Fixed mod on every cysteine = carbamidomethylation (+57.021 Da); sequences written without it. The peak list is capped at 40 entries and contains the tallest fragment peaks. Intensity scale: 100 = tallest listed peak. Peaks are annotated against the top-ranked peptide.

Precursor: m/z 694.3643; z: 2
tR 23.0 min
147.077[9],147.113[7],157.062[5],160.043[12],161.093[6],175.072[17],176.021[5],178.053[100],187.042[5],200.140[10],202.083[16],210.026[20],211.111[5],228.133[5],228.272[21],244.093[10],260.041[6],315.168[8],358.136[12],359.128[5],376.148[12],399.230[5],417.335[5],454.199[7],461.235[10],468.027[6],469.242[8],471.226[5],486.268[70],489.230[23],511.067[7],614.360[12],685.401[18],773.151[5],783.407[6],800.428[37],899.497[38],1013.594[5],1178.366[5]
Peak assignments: 147.077 is a2; 147.113 is y1; 157.062 is b2-18; 175.072 is b2; 200.140 is internal AK; 202.083 is internal SN; 228.133 is internal NL; 244.093 is b3-18; 315.168 is internal SNL; 358.136 is b4-18; 376.148 is b4; 461.235 is a5; 469.242 is y4-17; 471.226 is b5-18; 486.268 is y4; 489.230 is b5; 614.360 is y5; 685.401 is y6; 783.407 is y7-17; 800.428 is y7; 899.497 is y8
Leading candidate: SSSNLVDAKPNQK
How sure: 0.99
PTMs: none
Share of listed intensity explained: 60%
Bond coverage: 8 of 12
Observed mass: 1386.714 Da
Cleavage: one end was not made by the enzyme
Residues whose order the peaks leave open: S3-N4, P10-Q12

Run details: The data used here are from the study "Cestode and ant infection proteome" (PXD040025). The sample material stems from Temnothorax nylanderi. The proteins had been digested by trypsin. The peptide ions were fragmented by HCD; the mass spectrometer was Q Exactive HF.